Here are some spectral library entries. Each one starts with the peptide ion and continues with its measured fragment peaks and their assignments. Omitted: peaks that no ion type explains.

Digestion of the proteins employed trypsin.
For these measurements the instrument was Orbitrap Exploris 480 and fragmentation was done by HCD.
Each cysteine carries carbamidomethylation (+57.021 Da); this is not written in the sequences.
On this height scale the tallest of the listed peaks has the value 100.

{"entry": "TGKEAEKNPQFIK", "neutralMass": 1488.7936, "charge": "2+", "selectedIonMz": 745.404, "mass_to_charge": [129.102, 130.087, 147.113, 186.124, 226.119, 260.197, 287.171, 373.187, 398.203, 407.266, 416.214, 487.251, 542.276, 598.286, 607.294, 615.810, 616.298, 632.376, 666.372, 672.355, 694.880, 736.402, 736.899, 840.423, 841.406, 858.432, 874.513, 1003.557, 1074.593, 1083.538, 1185.622, 1203.639, 1230.609, 1343.695], "y": [100, 11, 30, 19, 11, 21, 14, 9, 16, 19, 34, 24, 11, 9, 9, 23, 29, 50, 22, 14, 14, 15, 16, 14, 8, 17, 24, 26, 42, 9, 8, 37, 14, 8], "ion": ["y1-H2O", "y1-NH3", "y1", "int GK", "int PQ", "y2", "b3", "int PQF", "b4-H2O", "y3", "b4", "b5", "b10++", "b6-H2O", "b11-NH3++", "b11++", "b6", "y5", "y11++", "b12++", "y12++", "precursor-H2O++", "precursor-H2O++ M+1", "b8-H2O", "b8-NH3", "b8", "y7", "y8", "y9", "b10", "y10-H2O", "y10", "b11", "b12"]}
Conf.: confident

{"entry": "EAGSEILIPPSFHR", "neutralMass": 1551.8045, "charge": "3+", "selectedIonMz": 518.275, "mass_to_charge": [173.093, 175.119, 183.077, 199.072, 199.181, 215.140, 217.082, 227.176, 243.134, 322.168, 327.132, 356.219, 370.696, 387.187, 456.173, 459.249, 474.184, 546.280, 559.273, 569.263, 587.267, 626.307, 643.331, 682.345, 723.365, 740.384, 853.470, 966.555], "y": [9, 13, 10, 14, 9, 4, 5, 9, 7, 37, 12, 5, 93, 6, 17, 5, 10, 16, 5, 14, 12, 5, 78, 5, 8, 100, 8, 6], "ion": ["a2", "y1", "b2-H2O", "int SE-H2O", "int IL-CO", "int EI-CO", "int SE", "int IL", "int EI", "y5++", "b4-H2O", "int EIL", "y6++", "int GSEI", "b5-H2O", "y3", "b5", "y4", "a6", "b6-H2O", "b6", "y5-NH3", "y5", "b7-H2O", "y6-NH3", "y6", "y7", "y8"]}
Conf.: confident

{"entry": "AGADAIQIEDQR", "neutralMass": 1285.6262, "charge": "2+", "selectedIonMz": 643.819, "mass_to_charge": [129.066, 157.134, 175.119, 185.129, 187.071, 200.103, 242.150, 244.092, 258.109, 286.150, 287.135, 297.119, 300.156, 303.177, 315.130, 358.171, 368.156, 386.166, 418.205, 428.215, 471.256, 499.250, 547.246, 660.331, 770.377, 771.364, 788.389, 901.473, 972.509, 1087.537], "y": [23, 4, 11, 4, 8, 16, 6, 17, 11, 4, 5, 7, 4, 69, 43, 13, 7, 38, 11, 8, 10, 7, 28, 44, 18, 28, 100, 57, 28, 21], "ion": ["b2", "int AI-CO", "y1", "int AI", "int AD", "b3", "int IQ", "int DQ", "int ADA", "y2-NH3", "a4", "b4-H2O", "int DAI", "y2", "b4", "a5", "b5-H2O", "b5", "y3", "int DAIQ", "a6", "b6", "y4", "y5", "y6-H2O", "y6-NH3", "y6", "y7", "y8", "y9"]}
Conf.: confident